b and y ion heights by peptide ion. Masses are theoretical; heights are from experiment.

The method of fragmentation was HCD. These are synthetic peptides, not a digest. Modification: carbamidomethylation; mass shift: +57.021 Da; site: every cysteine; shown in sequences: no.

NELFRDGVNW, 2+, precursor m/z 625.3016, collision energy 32
205.097=509 y(1)
244.093=639 b(2)
319.140=290 y(2)
357.177=310 b(3)
660.346=120 b(5)
746.358=250 y(6)
775.373=90 b(6)
832.395=220 b(7)
893.426=829 y(7)
931.463=669 b(8)
1006.510=999 y(8)
1045.506=629 b(9)
1135.553=60 y(9)

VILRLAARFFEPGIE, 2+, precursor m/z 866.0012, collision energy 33
148.060=71 y(1)
213.160=71 b(2)
415.219=428 y(4)
482.345=71 b(4)
658.896=999 b(11)++
735.933=143 b(13)++
792.475=214 b(14)++
1249.658=143 y(11)

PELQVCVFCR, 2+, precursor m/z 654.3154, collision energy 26
175.119=80 y(1)
227.103=969 b(2)
335.150=100 y(2)
340.187=460 b(3)
468.245=430 b(4)
482.218=260 y(3)
484.726=30 y(7)++
541.268=110 y(8)++
567.314=270 b(5)
581.286=180 y(4)
727.344=50 b(6)
741.317=999 y(5)
826.413=50 b(7)
840.385=899 y(6)
968.444=769 y(7)
973.481=20 b(8)
1081.528=929 y(8)
1133.512=20 b(9)
1210.571=220 y(9)

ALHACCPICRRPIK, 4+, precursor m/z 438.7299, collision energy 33
147.113=140 y(1)
185.128=50 b(2)
260.197=10 y(2)
277.131=20 b(5)++
322.187=190 b(3)
347.211=50 y(8)+++
357.250=30 y(3)
415.245=70 y(6)++
453.898=30 y(10)+++
465.890=40 b(11)+++
471.787=110 y(7)++
477.577=30 y(11)+++
513.351=10 y(4)
520.313=999 y(8)++
523.264=619 y(12)+++
553.255=100 b(5)
560.958=30 y(13)+++
600.329=370 y(9)++
680.344=350 y(10)++
713.286=20 b(6)
715.862=529 y(11)++
784.392=10 y(12)++

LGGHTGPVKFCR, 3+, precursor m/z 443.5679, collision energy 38
171.113=90 b(2)
175.119=370 y(1)
228.134=10 b(3)
241.613=30 y(3)++
262.135=30 b(6)++
305.660=60 y(4)++
335.150=360 y(2)
355.194=40 y(5)++
365.193=50 b(4)
403.721=120 y(6)++
432.231=130 y(7)++
466.241=40 b(5)
482.218=999 y(3)
482.755=160 y(8)++
523.262=170 b(6)
551.285=70 y(9)++
579.795=30 y(10)++
608.306=140 y(11)++
610.313=699 y(4)
620.315=40 b(7)
709.381=170 y(5)
719.383=40 b(8)
806.434=320 y(6)
863.456=619 y(7)
964.503=480 y(8)

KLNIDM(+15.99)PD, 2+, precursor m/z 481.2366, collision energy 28
134.045=90 y(1)
231.098=999 y(2)
242.186=20 b(2)
292.674=10 b(5)++
356.229=30 b(3)
366.191=50 b(6)++
378.133=30 y(3)
469.313=70 b(4)
493.160=10 y(4)
584.340=90 b(5)
731.376=310 b(6)

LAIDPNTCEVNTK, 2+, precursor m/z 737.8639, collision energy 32
147.113=40 y(1)
185.128=639 b(2)
248.160=60 y(2)
298.213=70 b(3)
362.203=130 y(3)
413.239=150 b(4)
461.272=100 y(4)
531.748=719 y(9)++
589.261=100 y(10)++
590.314=70 y(5)
750.345=130 y(6)
851.393=170 y(7)
965.436=140 y(8)
1062.488=999 y(9)
1177.515=360 y(10)
1290.599=90 y(11)
1361.637=20 y(12)

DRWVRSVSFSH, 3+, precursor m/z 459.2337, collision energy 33
156.077=999 y(1)
243.109=130 y(2)
272.135=50 b(2)
357.196=60 b(5)++
390.177=10 y(3)
400.712=20 b(6)++
410.209=10 y(7)++
450.246=20 b(7)++
458.215=20 b(3)
459.743=40 y(8)++
477.209=50 y(4)
493.762=110 b(8)++
552.783=50 y(9)++
557.283=30 b(4)
567.296=120 b(9)++
610.812=280 b(10)++

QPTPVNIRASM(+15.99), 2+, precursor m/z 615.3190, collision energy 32
166.053=310 y(1)
226.119=70 b(2)
253.085=130 y(2)
327.166=90 b(3)
452.239=659 y(8)++
480.223=270 y(4)
502.763=150 y(9)++
532.796=80 b(10)++
593.308=270 y(5)
707.350=999 y(6)
806.419=330 y(7)
903.472=779 y(8)
1004.519=360 y(9)

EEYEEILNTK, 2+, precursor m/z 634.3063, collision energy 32
147.113=110 y(1)
248.160=330 y(2)
259.092=769 b(2)
362.203=729 y(3)
422.156=400 b(3)
475.287=949 y(4)
505.264=40 y(8)++
551.198=40 b(4)
588.372=669 y(5)
680.241=30 b(5)
717.414=999 y(6)
793.325=10 b(6)
846.457=729 y(7)
1009.520=639 y(8)
1138.563=30 y(9)

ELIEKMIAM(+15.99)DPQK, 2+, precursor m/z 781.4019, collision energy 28
147.113=95 y(1)
243.134=523 b(2)
275.171=48 y(2)
356.218=143 b(3)
372.224=999 y(3)
485.261=143 b(4)
487.251=143 y(4)
539.275=95 y(9)++
603.797=143 y(10)++
613.356=48 b(5)
634.286=143 y(5)
660.339=285 y(11)++
705.324=428 y(6)
716.881=95 y(12)++
744.396=238 b(6)
818.408=333 y(7)
857.480=238 b(7)
928.517=48 b(8)
949.448=619 y(8)
1077.543=285 y(9)
1190.580=333 b(10)
1206.586=285 y(10)
1319.670=48 y(11)

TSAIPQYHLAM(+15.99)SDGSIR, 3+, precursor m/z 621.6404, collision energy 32
175.119=30 y(1)
189.087=90 b(2)
260.124=270 b(3)
373.208=40 b(4)
432.257=110 y(4)
547.283=20 y(5)
551.769=60 y(10)++
633.301=100 y(11)++
634.315=40 y(6)
697.330=40 y(12)++
745.856=999 y(13)++
781.351=40 y(7)
802.398=60 y(14)++
837.917=50 y(15)++
852.388=120 y(8)
881.433=20 y(16)++
965.472=100 y(9)
1102.531=80 y(10)
1265.594=60 y(11)

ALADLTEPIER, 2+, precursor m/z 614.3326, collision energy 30
175.119=90 y(1)
185.128=889 b(2)
256.166=160 b(3)
304.162=30 y(2)
371.193=350 b(4)
429.240=40 y(7)++
484.277=70 b(5)
514.298=749 y(4)
585.324=30 b(6)
643.341=400 y(5)
714.367=10 b(7)
744.389=999 y(6)
857.473=380 y(7)
972.500=500 y(8)
1043.537=739 y(9)